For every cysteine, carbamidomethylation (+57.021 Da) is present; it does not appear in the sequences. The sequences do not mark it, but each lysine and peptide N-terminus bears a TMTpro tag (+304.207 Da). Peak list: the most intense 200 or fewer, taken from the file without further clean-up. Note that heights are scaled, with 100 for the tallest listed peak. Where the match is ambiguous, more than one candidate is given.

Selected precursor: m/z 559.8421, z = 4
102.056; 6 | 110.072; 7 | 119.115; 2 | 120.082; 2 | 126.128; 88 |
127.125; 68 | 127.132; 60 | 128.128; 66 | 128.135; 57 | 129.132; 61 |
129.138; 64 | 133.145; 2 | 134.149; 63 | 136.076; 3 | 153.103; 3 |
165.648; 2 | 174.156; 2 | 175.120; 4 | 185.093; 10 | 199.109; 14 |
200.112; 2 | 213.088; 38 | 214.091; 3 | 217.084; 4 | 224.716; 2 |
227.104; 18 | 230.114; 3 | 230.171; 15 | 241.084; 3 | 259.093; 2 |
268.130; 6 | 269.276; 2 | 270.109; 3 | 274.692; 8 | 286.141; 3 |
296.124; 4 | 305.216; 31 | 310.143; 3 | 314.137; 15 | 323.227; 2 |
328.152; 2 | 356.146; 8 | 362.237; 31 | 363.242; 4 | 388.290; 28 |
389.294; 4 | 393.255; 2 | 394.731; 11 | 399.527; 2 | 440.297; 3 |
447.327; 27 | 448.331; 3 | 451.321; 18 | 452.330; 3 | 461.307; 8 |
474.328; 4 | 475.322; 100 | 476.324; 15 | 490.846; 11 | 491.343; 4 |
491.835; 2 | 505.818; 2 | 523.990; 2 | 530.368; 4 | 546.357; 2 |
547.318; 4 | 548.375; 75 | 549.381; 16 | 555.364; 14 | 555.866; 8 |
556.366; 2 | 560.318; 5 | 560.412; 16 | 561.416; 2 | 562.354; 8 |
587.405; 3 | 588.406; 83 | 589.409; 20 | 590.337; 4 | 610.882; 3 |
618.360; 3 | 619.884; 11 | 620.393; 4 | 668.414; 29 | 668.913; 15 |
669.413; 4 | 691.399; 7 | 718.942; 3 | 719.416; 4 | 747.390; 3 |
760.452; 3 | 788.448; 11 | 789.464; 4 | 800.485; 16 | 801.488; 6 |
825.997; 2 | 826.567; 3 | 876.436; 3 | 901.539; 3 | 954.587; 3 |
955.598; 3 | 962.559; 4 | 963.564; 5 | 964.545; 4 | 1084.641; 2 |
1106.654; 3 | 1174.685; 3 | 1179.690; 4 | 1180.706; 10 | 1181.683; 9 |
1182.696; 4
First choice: GLIPDTPEEKPK (99%)
Modified residues: only the fixed ones
Formula: C83[13C]21H173N17[15N]6O29
Theoretical neutral mass: 2235.3296 Da
Precursor mass error: +4.3 ppm
Share of listed intensity explained: 83%
Cleavages seen: 10 of 11
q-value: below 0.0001
Protein: Serine racemase (Srr, Q9QZX7)
Species: Mus musculus
Precursor neutral mass: 2235.339 Da
Order not shown by the fragments: P4-D5
Peaks accounted for: [(102.056, "imm E"), (126.128, "reporter"), (127.125, "reporter"), (127.132, "reporter"), (128.128, "reporter"), (128.135, "reporter"), (129.132, "reporter"), (129.138, "reporter"), (133.145, "reporter"), (134.149, "reporter"), (185.093, "internal PD-CO"), (199.109, "internal TP"), (200.112, "internal TP M+1"), (213.088, "internal PD"), (214.091, "internal PD M+1"), (217.084, "internal DT"), (227.104, "internal PE"), (241.084, "internal EE-H2O"), (259.093, "internal EE"), (274.692, "y2++"), (296.124, "internal PDT-H2O"), (305.216, "whole tag"), (310.143, "internal TPE-H2O"), (314.137, "internal PDT"), (328.152, "internal TPE"), (356.146, "internal PEE"), (362.237, "b1"), (363.242, "b1 M+1"), (447.327, "a2"), (448.331, "a2 M+1"), (451.321, "y1"), (475.322, "b2"), (476.324, "b2 M+1"), (490.846, "y3++"), (491.343, "y3++ M+1"), (546.357, "y4-H2O++"), (548.375, "y2"), (549.381, "y2 M+1"), (555.364, "y4++"), (555.866, "y4++ M+1"), (556.366, "y4++ M+2"), (562.354, "internal EK"), (588.406, "b3"), (589.409, "b3 M+1"), (610.882, "y5-H2O++"), (619.884, "y5++"), (668.414, "y6++"), (668.913, "y6++ M+1"), (669.413, "y6++ M+2"), (691.399, "internal EEK"), (718.942, "y7++"), (788.448, "internal PEEK"), (800.485, "b5"), (801.488, "b5 M+1"), (901.539, "b6")]

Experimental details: The sample is from Mus musculus. Conditions of this sample: material: medial prefrontal cortex. The digestion used trypsin. Run on Orbitrap Fusion Lumos.